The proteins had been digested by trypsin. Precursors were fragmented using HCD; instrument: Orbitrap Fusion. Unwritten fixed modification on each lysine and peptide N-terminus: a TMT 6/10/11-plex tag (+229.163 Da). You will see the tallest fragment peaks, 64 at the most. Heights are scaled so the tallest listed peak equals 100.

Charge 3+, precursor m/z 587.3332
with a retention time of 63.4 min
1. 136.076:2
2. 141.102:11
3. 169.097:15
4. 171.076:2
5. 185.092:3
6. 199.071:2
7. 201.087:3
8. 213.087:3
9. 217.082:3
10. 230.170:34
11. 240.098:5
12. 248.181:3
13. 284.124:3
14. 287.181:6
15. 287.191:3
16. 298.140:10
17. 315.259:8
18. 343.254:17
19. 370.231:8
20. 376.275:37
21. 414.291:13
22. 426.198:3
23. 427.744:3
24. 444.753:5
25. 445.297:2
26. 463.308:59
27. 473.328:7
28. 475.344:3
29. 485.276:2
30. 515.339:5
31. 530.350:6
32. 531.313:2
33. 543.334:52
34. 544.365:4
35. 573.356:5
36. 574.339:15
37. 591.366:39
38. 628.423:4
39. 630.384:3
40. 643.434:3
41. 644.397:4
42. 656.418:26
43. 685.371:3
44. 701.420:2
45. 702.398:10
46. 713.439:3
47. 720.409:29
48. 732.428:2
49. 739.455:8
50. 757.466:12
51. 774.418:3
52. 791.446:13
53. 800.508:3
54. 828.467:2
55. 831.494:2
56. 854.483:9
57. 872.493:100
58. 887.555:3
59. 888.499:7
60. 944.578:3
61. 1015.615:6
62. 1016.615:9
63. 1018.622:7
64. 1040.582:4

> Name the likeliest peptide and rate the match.
IAELTDPAEQSK
Assignment confidence: firm, 99%

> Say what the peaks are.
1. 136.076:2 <?>
2. 141.102:11 <internal-PA-CO>
3. 169.097:15 <internal-PA>
4. 171.076:2 <?>
5. 185.092:3 <internal-DP-CO>
6. 199.071:2 <internal-TD-H2O>
7. 201.087:3 <internal-AE>
8. 213.087:3 <internal-DP>
9. 217.082:3 <internal-TD>
10. 230.170:34 <tag ion>
11. 240.098:5 <?>
12. 248.181:3 <?>
13. 284.124:3 <internal-DPA>
14. 287.181:6 <y3-H2O 2+>
15. 287.191:3 <?>
16. 298.140:10 <internal-PAE>
17. 315.259:8 <a1>
18. 343.254:17 <b1>
19. 370.231:8 <?>
20. 376.275:37 <y1>
21. 414.291:13 <b2>
22. 426.198:3 <internal-PAEQ>
23. 427.744:3 <?>
24. 444.753:5 <y6 2+>
25. 445.297:2 <y2-H2O>
26. 463.308:59 <y2>
27. 473.328:7 <?>
28. 475.344:3 <?>
29. 485.276:2 <?>
30. 515.339:5 <a3>
31. 530.350:6 <?>
32. 531.313:2 <?>
33. 543.334:52 <b3>
34. 544.365:4 <?>
35. 573.356:5 <y3-H2O>
36. 574.339:15 <y3-NH3>
37. 591.366:39 <y3>
38. 628.423:4 <a4>
39. 630.384:3 <?>
40. 643.434:3 <?>
41. 644.397:4 <?>
42. 656.418:26 <b4>
43. 685.371:3 <?>
44. 701.420:2 <?>
45. 702.398:10 <y4-H2O>
46. 713.439:3 <?>
47. 720.409:29 <y4>
48. 732.428:2 <?>
49. 739.455:8 <b5-H2O>
50. 757.466:12 <b5>
51. 774.418:3 <y5-NH3>
52. 791.446:13 <y5>
53. 800.508:3 <?>
54. 828.467:2 <?>
55. 831.494:2 <?>
56. 854.483:9 <b6-H2O>
57. 872.493:100 <b6>
58. 887.555:3 <?>
59. 888.499:7 <y6>
60. 944.578:3 <?>
61. 1015.615:6 <?>
62. 1016.615:9 <?>
63. 1018.622:7 <?>
64. 1040.582:4 <b8>
Further peaks fit a co-eluting peptide: LVGMPAK (2+), giving y3 544.37, b4 630.38, y5 732.43, y6 831.49